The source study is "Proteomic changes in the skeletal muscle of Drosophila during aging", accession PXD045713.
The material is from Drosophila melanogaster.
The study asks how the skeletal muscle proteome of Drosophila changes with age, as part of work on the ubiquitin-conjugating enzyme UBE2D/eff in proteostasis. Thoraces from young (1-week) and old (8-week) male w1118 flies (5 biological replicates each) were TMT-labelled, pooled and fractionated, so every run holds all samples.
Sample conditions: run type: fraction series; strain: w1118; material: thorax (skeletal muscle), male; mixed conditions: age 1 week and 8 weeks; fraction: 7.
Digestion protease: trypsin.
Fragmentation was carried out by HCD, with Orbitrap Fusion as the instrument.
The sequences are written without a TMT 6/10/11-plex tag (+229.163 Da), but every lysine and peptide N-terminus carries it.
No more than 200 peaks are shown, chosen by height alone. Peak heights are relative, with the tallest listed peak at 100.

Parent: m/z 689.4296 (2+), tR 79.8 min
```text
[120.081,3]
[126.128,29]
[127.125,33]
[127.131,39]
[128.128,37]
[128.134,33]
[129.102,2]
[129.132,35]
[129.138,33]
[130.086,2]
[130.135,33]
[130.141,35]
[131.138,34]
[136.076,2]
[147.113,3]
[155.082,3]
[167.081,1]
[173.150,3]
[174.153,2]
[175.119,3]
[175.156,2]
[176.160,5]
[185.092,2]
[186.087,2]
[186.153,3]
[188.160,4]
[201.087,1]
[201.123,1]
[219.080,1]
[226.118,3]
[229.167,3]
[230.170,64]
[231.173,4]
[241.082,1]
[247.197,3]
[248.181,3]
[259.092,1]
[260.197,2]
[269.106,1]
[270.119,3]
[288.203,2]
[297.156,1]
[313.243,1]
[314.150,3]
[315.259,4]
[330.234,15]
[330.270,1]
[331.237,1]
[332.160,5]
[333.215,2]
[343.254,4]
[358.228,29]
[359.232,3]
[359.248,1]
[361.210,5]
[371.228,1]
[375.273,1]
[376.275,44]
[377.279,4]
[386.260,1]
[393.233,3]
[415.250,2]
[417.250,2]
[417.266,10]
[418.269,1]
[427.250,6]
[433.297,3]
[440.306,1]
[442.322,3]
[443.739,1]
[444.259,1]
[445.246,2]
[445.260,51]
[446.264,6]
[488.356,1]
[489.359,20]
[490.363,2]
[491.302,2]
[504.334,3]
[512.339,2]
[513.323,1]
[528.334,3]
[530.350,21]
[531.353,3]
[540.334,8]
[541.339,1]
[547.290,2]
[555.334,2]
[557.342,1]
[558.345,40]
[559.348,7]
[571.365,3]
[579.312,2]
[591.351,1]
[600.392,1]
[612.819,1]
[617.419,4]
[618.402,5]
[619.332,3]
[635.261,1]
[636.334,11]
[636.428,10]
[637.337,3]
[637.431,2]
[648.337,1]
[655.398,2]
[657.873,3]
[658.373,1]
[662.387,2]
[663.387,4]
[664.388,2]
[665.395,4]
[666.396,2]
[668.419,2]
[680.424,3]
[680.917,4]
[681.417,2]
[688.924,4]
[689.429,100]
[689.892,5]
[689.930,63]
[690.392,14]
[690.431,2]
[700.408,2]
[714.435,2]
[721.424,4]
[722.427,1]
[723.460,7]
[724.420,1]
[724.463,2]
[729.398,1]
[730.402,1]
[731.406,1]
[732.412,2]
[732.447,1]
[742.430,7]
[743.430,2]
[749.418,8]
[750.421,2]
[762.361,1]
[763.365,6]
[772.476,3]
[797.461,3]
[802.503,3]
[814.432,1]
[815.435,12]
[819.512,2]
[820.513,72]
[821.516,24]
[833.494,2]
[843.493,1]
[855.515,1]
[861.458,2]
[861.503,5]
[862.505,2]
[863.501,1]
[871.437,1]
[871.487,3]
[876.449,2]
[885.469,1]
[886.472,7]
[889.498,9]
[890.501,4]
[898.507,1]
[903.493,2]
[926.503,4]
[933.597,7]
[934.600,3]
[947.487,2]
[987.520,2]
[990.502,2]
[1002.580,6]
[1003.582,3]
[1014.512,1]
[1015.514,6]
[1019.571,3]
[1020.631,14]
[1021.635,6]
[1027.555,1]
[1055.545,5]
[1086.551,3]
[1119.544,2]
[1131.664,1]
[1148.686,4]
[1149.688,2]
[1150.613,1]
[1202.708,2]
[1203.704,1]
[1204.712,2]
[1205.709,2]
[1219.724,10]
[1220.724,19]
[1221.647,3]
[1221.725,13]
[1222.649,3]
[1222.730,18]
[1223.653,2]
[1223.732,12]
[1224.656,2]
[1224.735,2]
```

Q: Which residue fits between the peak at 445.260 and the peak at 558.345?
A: The distance between the peaks is 113.085, which fits the residue mass of leucine or isoleucine (L/I), 113.084.

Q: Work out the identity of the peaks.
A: 376.275 y1 | 489.359 y2 | 636.428 y3 | 723.460 y4 | 820.513 y5 | 933.597 y6 | 1020.631 y7 | 358.228 b1 | 445.260 b2 | 558.345 b3 | 655.398 b4 | 742.430 b5 | 889.498 b6 | 1002.580 b7 | 359.248 y1-17 | 802.503 y5-18 | 427.250 b2-18 | 540.334 b3-18 | 724.420 b5-18 | 871.487 b6-18 | 330.234 a1 | 417.266 a2 | 530.350 a3 | 714.435 a5 | 861.503 a6 | 680.424 parent-18^2 | 680.917 parent-17^2 | 689.429 parent^2 | 167.081 internal-PS-18 | 185.092 internal-PS | 201.123 internal-SL | 314.150 internal-PSF-18 | 332.160 internal-PSF | 445.246 internal-LPSF | 120.081 Imm-F | 230.170 cleaved tag | 126.128 tag reporter | 127.125 tag reporter | 127.131 tag reporter | 128.128 tag reporter | 128.134 tag reporter | 129.132 tag reporter | 129.138 tag reporter | 130.135 tag reporter | 130.141 tag reporter | 131.138 tag reporter | 231.173 cleaved tag M+1 | 331.237 a1 M+1 | 359.232 b1 M+1 | 377.279 y1 M+1 | 418.269 a2 M+1 | 446.264 b2 M+1 | 490.363 y2 M+1 | 531.353 a3 M+1 | 541.339 b3-18 M+1 | 559.348 b3 M+1 | 637.431 y3 M+1 | 681.417 parent-17^2 M+1 | 689.930 parent^2 M+1 | 690.431 parent^2 M+2 | 724.463 y4 M+1 | 743.430 b5 M+1 | 821.516 y5 M+1 | 862.505 a6 M+1 | 863.501 a6 M+2 | 890.501 b6 M+1 | 934.600 y6 M+1 | 1003.582 b7 M+1 | 1021.635 y7 M+1

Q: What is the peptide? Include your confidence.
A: QSLPSFIK 0.99
Apparently also in the isolation window: MWTDLAGK, charge 2, m/z 690.39; its peaks: 433.297 y2 | 504.334 y3 | 547.290 b2 | 617.419 y4 | 648.337 b3 | 732.447 y5 | 763.365 b4 | 833.494 y6 | 876.449 b5 | 947.487 b6 | 1019.571 y7